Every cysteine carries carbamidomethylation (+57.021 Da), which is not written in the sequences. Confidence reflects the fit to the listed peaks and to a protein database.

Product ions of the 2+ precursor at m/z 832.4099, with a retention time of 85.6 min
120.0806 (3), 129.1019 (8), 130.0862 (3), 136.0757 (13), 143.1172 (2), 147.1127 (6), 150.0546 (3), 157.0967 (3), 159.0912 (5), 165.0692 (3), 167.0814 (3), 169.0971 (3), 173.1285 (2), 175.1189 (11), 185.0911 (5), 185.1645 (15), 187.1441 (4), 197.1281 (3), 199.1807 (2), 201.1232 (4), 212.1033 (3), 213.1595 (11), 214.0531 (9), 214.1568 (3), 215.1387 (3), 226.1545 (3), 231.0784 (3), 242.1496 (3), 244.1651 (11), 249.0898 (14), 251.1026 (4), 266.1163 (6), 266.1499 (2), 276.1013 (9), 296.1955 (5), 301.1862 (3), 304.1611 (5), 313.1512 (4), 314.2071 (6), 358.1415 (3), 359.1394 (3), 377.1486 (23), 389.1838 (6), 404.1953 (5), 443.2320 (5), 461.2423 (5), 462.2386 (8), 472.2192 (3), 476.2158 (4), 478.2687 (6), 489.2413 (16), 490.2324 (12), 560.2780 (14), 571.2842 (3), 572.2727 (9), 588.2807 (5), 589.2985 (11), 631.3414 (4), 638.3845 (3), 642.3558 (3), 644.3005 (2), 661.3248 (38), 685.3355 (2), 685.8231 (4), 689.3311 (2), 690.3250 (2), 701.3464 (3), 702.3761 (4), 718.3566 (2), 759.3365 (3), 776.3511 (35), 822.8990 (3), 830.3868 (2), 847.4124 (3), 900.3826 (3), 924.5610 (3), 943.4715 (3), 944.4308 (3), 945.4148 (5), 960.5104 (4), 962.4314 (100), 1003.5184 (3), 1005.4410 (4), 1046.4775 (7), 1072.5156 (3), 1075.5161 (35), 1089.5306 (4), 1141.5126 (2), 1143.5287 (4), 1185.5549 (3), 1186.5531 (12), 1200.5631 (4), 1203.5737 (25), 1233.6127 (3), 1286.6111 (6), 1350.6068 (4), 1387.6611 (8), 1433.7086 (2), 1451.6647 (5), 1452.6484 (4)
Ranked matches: {"LVTM[Oxidation]QIWDTAGQER": 0.99}
Chemical formula: C71H114N20O24S
Backbone bonds with an ion: 11 of 13
From protein: Ras-related protein Rab-7a (Rab7a, P51150)
Species: Mus musculus
Observed mass: 1662.805 Da
Peak assignments:
  159.0912 imm. W
  173.1285 int VT-CO
  175.1189 y1+
  185.1645 a2+
  201.1232 int VT
  213.1595 b2+
  214.1568 int QI-CO
  231.0784 int TM[Oxidation]-H2O
  242.1496 int QI
  249.0898 int TM[Oxidation]
  276.1013 int M[Oxidation]Q
  296.1955 b3-H2O+
  304.1611 y2+
  314.2071 b3+
  359.1394 int TM[Oxidation]Q-H2O
  377.1486 int TM[Oxidation]Q
  389.1838 int M[Oxidation]QI
  443.2320 b4-H2O+
  461.2423 b4+
  472.2192 y4-NH3+
  476.2158 int VTM[Oxidation]Q
  489.2413 y4+
  490.2324 int TM[Oxidation]QI
  560.2780 y5+
  571.2842 b5-H2O+
  572.2727 b5-NH3+
  589.2985 b5+
  638.3845 b6-CH4SO+
  644.3005 y6-NH3+
  661.3248 y6+
  776.3511 y7+
  962.4314 y8+
  1075.5161 y9+
  1185.5549 y10-H2O+
  1186.5531 y10-NH3+
  1203.5737 y10+
  1286.6111 y11-CH4SO+
  1350.6068 y11+
  1387.6611 y12-CH4SO+
  1451.6647 y12+

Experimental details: Species sampled: Mus musculus. The sample: material: whole brain; genotype: wild type (Grb2 fl/fl control). Proteins were cut into peptides with trypsin. For these measurements the instrument was Q Exactive Plus and fragmentation was done by HCD.